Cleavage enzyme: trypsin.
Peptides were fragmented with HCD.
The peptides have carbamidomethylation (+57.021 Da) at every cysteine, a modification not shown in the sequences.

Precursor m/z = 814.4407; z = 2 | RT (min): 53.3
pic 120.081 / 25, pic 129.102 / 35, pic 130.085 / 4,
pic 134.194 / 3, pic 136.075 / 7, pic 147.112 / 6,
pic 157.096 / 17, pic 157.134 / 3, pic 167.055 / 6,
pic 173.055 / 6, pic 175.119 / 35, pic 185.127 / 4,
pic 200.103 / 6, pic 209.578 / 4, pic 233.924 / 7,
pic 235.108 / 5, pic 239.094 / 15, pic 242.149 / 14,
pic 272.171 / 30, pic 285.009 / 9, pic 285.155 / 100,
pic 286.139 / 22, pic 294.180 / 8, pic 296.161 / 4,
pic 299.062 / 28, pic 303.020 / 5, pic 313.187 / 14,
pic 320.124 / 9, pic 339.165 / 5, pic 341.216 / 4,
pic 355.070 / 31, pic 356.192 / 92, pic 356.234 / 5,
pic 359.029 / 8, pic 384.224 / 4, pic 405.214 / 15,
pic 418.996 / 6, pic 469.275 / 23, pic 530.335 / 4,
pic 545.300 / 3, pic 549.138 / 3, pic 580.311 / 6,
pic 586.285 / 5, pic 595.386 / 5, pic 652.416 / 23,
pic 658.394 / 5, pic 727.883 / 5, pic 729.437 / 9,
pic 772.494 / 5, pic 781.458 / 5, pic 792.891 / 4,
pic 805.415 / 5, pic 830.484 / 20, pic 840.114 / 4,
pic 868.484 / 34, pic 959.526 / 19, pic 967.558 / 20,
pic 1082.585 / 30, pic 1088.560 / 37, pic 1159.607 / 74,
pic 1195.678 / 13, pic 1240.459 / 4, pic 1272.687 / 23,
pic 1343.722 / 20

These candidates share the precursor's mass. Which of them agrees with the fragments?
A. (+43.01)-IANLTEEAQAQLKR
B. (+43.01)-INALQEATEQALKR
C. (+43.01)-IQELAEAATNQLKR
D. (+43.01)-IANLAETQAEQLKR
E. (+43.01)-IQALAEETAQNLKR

E fits best. Matching b and y ions: 2 for A, 2 for B, 6 for C, 2 for D and 15 for E.

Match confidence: 99%
Marked peaks: 285.155 b(2), 356.192 b(3), 1159.607 y(10), 1088.560 y(9), 175.119 y(1), 129.102 a(1), 469.275 b(4), 1272.687 y(11), 830.484 y(7), 1343.722 y(12), 959.526 y(8), 157.096 b(1), 313.187 internal QAL, 729.437 y(6), 200.103 internal QA, 580.311 y(10)^2, 339.165 b(3)-17, 727.883 y(13)-17^2, 658.394 y(5), 185.127 internal AL, 384.224 internal QALA, 530.335 y(4), 157.134 internal AL-28